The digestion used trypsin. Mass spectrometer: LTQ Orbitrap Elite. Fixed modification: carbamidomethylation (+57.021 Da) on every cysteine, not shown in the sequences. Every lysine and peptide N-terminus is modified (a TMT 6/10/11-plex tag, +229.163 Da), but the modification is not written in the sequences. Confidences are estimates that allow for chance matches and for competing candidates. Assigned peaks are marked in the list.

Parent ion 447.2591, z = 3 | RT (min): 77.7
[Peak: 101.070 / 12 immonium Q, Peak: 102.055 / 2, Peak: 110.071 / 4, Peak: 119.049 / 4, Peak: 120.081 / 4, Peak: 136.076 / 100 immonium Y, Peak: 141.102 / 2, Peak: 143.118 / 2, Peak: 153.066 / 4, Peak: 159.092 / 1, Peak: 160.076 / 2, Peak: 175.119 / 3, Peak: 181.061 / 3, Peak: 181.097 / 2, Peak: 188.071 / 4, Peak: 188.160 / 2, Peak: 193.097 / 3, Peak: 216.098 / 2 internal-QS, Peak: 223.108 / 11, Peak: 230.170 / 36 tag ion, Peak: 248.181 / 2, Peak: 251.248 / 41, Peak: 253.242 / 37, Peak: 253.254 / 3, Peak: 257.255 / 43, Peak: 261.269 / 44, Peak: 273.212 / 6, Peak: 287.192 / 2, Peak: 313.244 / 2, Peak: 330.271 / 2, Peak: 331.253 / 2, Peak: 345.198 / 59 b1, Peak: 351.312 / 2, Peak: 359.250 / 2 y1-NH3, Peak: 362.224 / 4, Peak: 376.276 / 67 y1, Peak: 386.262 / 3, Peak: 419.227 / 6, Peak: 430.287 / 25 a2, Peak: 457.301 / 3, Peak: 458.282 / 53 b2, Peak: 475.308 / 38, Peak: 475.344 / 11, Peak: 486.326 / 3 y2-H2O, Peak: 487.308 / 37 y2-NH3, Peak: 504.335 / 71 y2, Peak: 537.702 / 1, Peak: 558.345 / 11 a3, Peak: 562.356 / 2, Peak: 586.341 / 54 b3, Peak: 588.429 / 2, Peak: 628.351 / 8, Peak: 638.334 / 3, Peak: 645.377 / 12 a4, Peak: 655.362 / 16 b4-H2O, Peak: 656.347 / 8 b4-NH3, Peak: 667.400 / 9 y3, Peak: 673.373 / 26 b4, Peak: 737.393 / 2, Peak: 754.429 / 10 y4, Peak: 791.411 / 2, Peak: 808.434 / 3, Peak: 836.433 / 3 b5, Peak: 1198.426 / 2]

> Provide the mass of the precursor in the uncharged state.
Evaluating 3 × (m/z − 1.00728) gives 1338.755 Da.

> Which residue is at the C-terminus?
K, that is, lysine.

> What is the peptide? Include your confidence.
DIQSYQK, probability 99%

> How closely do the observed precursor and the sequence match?
+0.4 ppm, based on a calculated m/z of 447.2589.